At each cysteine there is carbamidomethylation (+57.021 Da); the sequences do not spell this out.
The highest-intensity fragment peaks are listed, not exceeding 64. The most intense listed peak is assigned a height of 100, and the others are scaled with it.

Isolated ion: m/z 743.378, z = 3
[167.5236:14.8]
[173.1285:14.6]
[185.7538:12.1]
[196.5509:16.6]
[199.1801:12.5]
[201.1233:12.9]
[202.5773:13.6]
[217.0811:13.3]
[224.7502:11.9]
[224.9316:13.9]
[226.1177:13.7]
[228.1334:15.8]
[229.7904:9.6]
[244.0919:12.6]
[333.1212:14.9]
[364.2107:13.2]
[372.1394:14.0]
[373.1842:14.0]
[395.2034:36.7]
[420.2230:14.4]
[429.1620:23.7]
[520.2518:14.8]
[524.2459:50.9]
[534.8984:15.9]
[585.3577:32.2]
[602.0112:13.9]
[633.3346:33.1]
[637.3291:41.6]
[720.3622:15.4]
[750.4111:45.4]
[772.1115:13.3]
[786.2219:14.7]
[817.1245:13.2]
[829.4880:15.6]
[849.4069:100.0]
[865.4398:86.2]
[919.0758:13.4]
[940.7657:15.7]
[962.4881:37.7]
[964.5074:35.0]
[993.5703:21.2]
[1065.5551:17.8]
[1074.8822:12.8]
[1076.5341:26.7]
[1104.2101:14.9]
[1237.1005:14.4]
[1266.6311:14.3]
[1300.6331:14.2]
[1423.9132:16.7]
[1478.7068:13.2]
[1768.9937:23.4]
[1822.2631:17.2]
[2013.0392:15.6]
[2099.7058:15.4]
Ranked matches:
1. SREFISELNSTVDLIEYGR, 0.99
Mods: none; Monoisotopic mass: 2227.1121 Da; Cleavages seen: 14 of 18; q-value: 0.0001; Observed mass: 2227.112 Da; Order not fixed by the main ion series: S1-E3, Y17-R19
What each peak is: b7 849.4069, y7 865.4398, y4 524.2459, y6 750.4111, y5 637.3291, b8 962.4881, y3 395.2034, y8 964.5074, b5 633.3346, b9 1076.5341, y9 1065.5551, int(LN) 228.1334, b6 720.3622, b4 520.2518, int(IS-CO) 173.1285, y11 1266.6311, b3 373.1842, int(SE) 217.0811, b13 1478.7068, int(IS) 201.1233

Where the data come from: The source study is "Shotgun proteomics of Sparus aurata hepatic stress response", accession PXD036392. The sample originates from Sparus aurata. Sample conditions: material: liver; trial: overcrowding; time: 54 days. The peptides result from digestion with trypsin. For these measurements the instrument was Q Exactive.